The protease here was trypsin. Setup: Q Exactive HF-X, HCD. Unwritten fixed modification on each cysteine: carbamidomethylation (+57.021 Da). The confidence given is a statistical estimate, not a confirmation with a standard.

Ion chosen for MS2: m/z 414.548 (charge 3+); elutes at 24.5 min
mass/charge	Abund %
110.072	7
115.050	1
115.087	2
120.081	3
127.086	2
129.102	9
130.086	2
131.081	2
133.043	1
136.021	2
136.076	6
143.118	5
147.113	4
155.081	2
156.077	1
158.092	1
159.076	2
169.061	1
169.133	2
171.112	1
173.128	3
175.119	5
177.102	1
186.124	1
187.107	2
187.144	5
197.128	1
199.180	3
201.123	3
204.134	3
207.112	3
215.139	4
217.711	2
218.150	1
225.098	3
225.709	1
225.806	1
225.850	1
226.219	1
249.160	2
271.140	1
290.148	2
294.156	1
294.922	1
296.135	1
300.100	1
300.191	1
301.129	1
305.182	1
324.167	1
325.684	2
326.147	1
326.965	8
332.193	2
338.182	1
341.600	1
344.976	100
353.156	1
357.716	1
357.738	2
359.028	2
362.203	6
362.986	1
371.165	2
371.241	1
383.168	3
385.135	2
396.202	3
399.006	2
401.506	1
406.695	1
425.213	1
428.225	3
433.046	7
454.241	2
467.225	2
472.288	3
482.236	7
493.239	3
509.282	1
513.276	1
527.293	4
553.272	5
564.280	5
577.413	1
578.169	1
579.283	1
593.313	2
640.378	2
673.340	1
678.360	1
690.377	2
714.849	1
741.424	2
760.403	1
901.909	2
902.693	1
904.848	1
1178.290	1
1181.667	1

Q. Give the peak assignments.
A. {"147.113": "y1", "204.134": "y2", "305.182": "y3", "362.203": "y4", "493.239": "y5", "564.280": "y6", "760.403": "y8", "159.076": "b2", "383.168": "b4", "482.236": "b5", "579.283": "b6", "290.148": "b6++", "678.360": "b7", "129.102": "y1-H2O", "130.086": "y1-NH3", "186.124": "y2-H2O", "187.107": "y2-NH3", "131.081": "a2", "454.241": "a5", "110.072": "imm(H)"}

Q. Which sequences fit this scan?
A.
#1 SASHVPVAMGTGK - 99%

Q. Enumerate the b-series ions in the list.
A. b2, b4, b5, b6 and b7.

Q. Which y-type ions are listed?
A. y1, y2, y3, y4, y5, y6 and y8.

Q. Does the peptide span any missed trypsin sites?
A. Zero.